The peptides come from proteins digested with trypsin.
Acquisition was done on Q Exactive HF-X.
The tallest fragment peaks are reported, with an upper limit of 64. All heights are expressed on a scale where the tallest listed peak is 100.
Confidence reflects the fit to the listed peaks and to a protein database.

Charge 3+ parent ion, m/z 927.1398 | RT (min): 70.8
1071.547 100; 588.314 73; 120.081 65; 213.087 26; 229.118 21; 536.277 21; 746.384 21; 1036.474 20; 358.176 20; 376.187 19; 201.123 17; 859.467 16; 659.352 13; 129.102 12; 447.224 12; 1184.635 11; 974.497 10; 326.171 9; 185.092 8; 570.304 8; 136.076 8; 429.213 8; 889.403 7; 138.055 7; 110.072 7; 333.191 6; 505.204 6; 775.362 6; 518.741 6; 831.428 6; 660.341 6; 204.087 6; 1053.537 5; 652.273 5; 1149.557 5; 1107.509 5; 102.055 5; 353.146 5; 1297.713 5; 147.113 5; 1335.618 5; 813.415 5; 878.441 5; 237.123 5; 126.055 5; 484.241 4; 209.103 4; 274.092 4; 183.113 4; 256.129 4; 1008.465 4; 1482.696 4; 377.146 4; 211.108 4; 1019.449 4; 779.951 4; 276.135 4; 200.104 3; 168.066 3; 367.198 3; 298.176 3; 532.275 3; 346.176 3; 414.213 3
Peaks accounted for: a1 102.055, F immonium 120.081, y1-H2O 129.102, y1 147.113, internal PS 185.092, a2 201.123, b2-H2O 211.108, internal PD 213.087, b2 229.118, internal APS 256.129, internal FQ 276.135, internal IPD 326.171, y2 333.191, b3-H2O 358.176, b3 376.187, internal DNF 377.146, b4-H2O 429.213, b4 447.224, internal PDISA 484.241, internal FQDN 505.204, internal PSSIF 532.275, y10^2 536.277, y5-H2O 570.304, y5 588.314, y6 659.352, y7 746.384, b8-H2O 813.415, b8 831.428, y8 859.467, y9 974.497, y10-H2O 1053.537, y10 1071.547, y11 1184.635, y12 1297.713, b12 1335.618, b13 1482.696
Ranked matches:
1. EVFAPSSIFQDNFLIPDISAPGTWK (confidence 99%)
Modified residues: none; Monoisotopic mass: 2778.3905 Da